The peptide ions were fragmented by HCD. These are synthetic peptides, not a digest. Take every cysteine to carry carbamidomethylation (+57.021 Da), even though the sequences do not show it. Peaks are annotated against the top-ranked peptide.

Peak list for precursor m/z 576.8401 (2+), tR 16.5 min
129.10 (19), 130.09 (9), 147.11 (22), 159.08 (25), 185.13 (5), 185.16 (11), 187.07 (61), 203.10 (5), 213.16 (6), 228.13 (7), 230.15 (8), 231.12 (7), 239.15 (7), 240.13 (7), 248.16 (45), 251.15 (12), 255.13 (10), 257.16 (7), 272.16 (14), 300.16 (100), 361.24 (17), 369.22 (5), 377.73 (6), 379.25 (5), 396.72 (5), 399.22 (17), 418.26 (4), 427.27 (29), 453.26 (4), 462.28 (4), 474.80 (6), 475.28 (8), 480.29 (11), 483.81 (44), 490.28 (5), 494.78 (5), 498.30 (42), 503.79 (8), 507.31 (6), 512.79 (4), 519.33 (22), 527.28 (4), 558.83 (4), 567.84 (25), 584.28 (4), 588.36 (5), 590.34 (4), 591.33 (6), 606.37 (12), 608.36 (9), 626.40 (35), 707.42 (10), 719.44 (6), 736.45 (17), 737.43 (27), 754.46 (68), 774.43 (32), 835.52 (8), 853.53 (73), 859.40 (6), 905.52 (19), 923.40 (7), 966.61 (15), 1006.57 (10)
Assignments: 147.11 (y1 +K), 248.16 (y2 +T), 361.24 (y3 +L), 498.30 (y4 +H), 626.40 (y5 +K), 754.46 (y6 +Q), 377.73 (y6^2+), 853.53 (y7 +V), 427.27 (y7^2+), 966.61 (y8 +L), 483.81 (y8^2+), 519.33 (y9^2+ +A), 187.07 (b2 +DA), 300.16 (b3 +L), 399.22 (b4 +V), 527.28 (b5 +Q), 396.72 (b7^2+ +KH), 905.52 (b8 +L), 453.26 (b8^2+), 1006.57 (b9 +T), 503.79 (b9^2+), 129.10 (y1-H2O), 130.09 (y1-NH3), 230.15 (y2-H2O), 480.29 (y4-H2O), 736.45 (y6-H2O), 737.43 (y6-NH3), 369.22 (y6-NH3^2+), 835.52 (y7-H2O), 418.26 (y7-H2O^2+), 474.80 (y8-H2O^2+), 774.43 (b7-H2O), 494.78 (b9-H2O^2+), 159.08 (a2), 272.16 (a3), 567.84 (p-H2O^2+), 185.13 (int(AL)), 185.16 (int(LV-CO)), 213.16 (int(LV)), 228.13 (int(VQ)), 251.15 (int(HL)), 257.16 (int(QK)), 379.25 (int(KHL)), 507.31 (int(QKHL))
Best hit: DALVQKHLTK
Assignment confidence: 0.99
Runners-up: none
Molecular formula: C51H89N15O15
Cleavages seen: 9 of 9
Neutral mass: 1151.666 Da
Order not shown by the fragments: none